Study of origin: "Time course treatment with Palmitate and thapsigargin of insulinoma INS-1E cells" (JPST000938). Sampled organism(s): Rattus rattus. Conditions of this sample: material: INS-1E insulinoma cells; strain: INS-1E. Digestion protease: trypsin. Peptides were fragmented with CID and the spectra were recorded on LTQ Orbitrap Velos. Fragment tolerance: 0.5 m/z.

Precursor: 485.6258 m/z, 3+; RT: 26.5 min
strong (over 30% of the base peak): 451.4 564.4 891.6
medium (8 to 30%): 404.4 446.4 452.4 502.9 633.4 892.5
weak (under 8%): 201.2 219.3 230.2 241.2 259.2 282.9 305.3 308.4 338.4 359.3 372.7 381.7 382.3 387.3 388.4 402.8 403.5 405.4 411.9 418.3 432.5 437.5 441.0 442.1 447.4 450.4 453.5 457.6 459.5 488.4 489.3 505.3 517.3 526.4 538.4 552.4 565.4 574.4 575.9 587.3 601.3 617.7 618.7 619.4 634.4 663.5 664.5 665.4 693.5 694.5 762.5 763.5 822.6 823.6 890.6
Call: [+304.2054]-VTQEEIK[+304.2054]
Match probability: 0.98
Elemental formula: C50[13C]14H111N15[15N]2O20
Calculated monoisotopic mass: 1453.8602 Da
Precursor mass error: -3.2 ppm
Intensity explained: 72%
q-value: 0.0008
Neutral mass: 1453.856 Da
Residues whose order the peaks leave open: none
Fragment assignments: b1 404.4 | b1 isotope 405.4 | y4^2+ 411.9 | b5^2+ 446.4 | y1 451.4 | y1 isotope 452.4 | b6^2+ 502.9 | b2 505.3 | y6^2+ 526.4 | y2 564.4 | y2 isotope 565.4 | b3 633.4 | b3 isotope 634.4 | y3 693.5 | y3 isotope 694.5 | b4 762.5 | b4 isotope 763.5 | y4 822.6 | y4 isotope 823.6 | b5 891.6 | b5 isotope 892.5